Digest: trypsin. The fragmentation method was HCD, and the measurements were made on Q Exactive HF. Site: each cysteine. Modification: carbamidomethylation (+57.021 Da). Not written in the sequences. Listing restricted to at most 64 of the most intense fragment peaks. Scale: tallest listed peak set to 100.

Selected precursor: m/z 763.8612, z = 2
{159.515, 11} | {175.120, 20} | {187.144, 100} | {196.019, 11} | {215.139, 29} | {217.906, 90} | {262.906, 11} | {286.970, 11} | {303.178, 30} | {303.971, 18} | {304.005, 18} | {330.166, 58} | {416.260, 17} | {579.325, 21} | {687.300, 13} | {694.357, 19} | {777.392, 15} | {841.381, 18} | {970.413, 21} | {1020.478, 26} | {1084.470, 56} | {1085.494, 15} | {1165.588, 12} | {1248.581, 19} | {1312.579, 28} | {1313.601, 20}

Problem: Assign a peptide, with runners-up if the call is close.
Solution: TLDLNEM[+15.9949]DYIQR 99%

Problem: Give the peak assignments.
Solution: y1 = 175.12; a2 = 187.14; b2 = 215.14; y2 = 303.18; b3 = 330.17; y3 = 416.26; y4 = 579.33; y5 = 694.36; y6-CH4SO = 777.39; y6 = 841.38; y7 = 970.41; y8-CH4SO = 1020.48; y8 = 1084.47; y10-CH4SO = 1248.58; y10 = 1312.58